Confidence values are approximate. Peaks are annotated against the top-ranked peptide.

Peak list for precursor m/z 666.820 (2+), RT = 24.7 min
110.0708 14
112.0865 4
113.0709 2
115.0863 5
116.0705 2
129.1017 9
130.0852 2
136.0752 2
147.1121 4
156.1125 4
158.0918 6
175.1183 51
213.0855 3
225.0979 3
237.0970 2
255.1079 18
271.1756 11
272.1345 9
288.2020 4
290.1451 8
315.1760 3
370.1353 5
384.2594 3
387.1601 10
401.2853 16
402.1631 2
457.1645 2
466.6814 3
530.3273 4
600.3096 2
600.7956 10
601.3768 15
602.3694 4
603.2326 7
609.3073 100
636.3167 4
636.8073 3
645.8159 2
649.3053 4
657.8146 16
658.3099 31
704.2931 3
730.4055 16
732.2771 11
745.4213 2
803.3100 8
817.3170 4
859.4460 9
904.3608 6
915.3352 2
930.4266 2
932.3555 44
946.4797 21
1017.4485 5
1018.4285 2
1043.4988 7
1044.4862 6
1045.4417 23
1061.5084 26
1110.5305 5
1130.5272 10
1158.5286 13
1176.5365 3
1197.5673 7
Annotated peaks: y1 +R 175.1183, y2 +I 288.2020, y3 +I 401.2853, y4 +E 530.3273, y6 +EA 730.4055, y7 +E 859.4460, y8 +S 946.4797, y9 +D 1061.5084, y10++ +R 609.3073, b2 +DR 272.1345, b3 +D 387.1601, b5 +SE 603.2326, b6 +E 732.2771, b7 +A 803.3100, b7++ 402.1631, b8 +E 932.3555, b8++ 466.6814, b9 +I 1045.4417, b10 +I 1158.5286, y1-NH3 158.0918, y2-NH3 271.1756, y3-NH3 384.2594, y9-H2O 1043.4988, y9-NH3 1044.4862, y10-NH3++ 600.7956, b2-NH3 255.1079, b3-NH3 370.1353, b4-NH3 457.1645, b8-NH3 915.3352, a8 904.3608, a9 1017.4485, a10 1130.5272, prec-H2O++ 657.8146, prec-NH3++ 658.3099, R-NH3 immonium 112.0865
Possible peptides:
#1 DRDSEEAEIIR (prob. 99%)
PTMs: none; Intensity explained: 81%; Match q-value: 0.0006; Source protein: Poly [ADP-ribose] polymerase 1 (PARP1, P09874); Taxon: Homo sapiens; Measured neutral mass: 1331.625 Da; Termini: one end was not made by the enzyme; Residues the ladder does not order: none

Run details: The sample is from Homo sapiens. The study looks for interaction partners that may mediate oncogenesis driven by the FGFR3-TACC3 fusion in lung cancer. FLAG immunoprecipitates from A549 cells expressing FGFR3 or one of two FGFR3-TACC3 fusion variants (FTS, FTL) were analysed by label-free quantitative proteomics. For digestion, trypsin was used. For these measurements the instrument was Orbitrap Exploris 480 and fragmentation was done by HCD.